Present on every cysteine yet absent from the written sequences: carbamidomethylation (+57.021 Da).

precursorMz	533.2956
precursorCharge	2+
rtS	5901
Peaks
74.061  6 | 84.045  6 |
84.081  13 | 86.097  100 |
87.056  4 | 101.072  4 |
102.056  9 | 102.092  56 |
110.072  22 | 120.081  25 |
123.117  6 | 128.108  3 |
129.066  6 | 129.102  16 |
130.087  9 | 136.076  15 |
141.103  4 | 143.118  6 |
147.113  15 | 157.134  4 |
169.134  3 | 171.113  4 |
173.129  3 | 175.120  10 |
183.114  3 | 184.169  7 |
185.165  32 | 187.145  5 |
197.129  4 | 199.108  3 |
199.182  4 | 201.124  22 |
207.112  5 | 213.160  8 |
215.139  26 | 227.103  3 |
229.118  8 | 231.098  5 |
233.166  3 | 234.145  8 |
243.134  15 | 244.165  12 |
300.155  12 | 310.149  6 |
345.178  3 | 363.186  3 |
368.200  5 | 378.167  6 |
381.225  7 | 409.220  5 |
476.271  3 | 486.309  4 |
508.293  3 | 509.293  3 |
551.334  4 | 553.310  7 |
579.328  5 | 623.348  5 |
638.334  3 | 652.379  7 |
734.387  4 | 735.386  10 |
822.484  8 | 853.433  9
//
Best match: LVTEFLESK
Reliability: almost certain
Next best: none
Formula: C49H80N10O16
Precursor error: +1.2 ppm
Share of listed intensity explained: 42%
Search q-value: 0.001
Protein: Origin recognition complex subunit 2 (orc-2, Q21037)
Location: 412-420
Species: Caenorhabditis elegans
Observed mass: 1064.577 Da
Annotated peaks:
immonium L/I 86.097
a2+ 185.165
immonium F 120.081
y1-H2O+ 129.102
y1+ 147.113
immonium K-NH3 84.081
immonium E 102.056
y1-NH3+ 130.087
y7+ 853.433
y2+ 234.145
b2+ 213.160
internal TEF 378.167
immonium T 74.061
immonium E-H2O 84.045
y4+ 476.271
y3-H2O+ 345.178
y3+ 363.186

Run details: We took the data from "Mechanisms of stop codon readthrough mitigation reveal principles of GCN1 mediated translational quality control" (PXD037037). Species in the dataset: Caenorhabditis elegans and Homo sapiens. Proteins were subjected to digestion with trypsin. Fragment spectra were generated by HCD and measured on Q Exactive HF.